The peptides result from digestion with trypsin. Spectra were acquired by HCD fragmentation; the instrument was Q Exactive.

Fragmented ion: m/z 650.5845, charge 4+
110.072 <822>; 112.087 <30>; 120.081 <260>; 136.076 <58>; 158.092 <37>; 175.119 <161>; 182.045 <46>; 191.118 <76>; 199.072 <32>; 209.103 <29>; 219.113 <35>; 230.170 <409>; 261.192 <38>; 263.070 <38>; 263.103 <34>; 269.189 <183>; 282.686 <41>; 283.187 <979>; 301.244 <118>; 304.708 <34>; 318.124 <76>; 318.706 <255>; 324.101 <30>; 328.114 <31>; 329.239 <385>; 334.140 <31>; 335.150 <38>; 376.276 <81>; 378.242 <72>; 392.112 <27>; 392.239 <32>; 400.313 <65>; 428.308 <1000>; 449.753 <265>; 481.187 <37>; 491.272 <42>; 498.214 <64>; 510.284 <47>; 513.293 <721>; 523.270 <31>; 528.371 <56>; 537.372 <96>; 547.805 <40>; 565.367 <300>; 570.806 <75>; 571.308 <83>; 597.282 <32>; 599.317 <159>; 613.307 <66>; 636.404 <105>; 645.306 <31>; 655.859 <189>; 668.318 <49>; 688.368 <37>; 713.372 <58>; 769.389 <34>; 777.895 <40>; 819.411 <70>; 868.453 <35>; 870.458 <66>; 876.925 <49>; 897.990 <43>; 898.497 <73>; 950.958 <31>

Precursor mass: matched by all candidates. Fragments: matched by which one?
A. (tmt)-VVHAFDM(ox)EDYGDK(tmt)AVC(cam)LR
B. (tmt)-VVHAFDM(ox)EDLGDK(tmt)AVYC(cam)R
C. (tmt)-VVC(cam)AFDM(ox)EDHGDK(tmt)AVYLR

Answer: B
Counting the matched b and y ions gives 15 for A, 22 for B and 3 for C.

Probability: 99%
Matched peaks: [(428.308, "b2"), (283.187, "b3 2+"), (110.072, "imm(H)"), (513.293, "y6 2+"), (230.170, "whole tag"), (329.239, "b1"), (565.367, "b3"), (449.753, "b6 2+"), (120.081, "imm(F)"), (318.706, "b4 2+"), (655.859, "y9 2+"), (175.119, "y1"), (599.317, "y8 2+"), (301.244, "a1"), (636.404, "b4"), (537.372, "a3"), (571.308, "y7 2+ isotope"), (318.124, "y2-NH3"), (191.118, "int. AF-CO"), (570.806, "y7 2+"), (898.497, "b6"), (400.313, "a2"), (498.214, "y3"), (136.076, "imm(Y)"), (713.372, "y10 2+"), (528.371, "int. K(tmt)AV"), (668.318, "y5"), (777.895, "y11 2+"), (263.070, "int. DM(ox)"), (335.150, "y2"), (481.187, "y3-NH3"), (158.092, "y1-NH3"), (219.113, "int. AF"), (263.103, "int. FD"), (597.282, "y4"), (392.239, "b5 2+"), (334.140, "int. AFD"), (523.270, "b7 2+"), (645.306, "b9 2+"), (112.087, "imm(R-NH3)"), (324.101, "int. YC(cam)"), (209.103, "int. HA"), (392.112, "int. DM(ox)E")]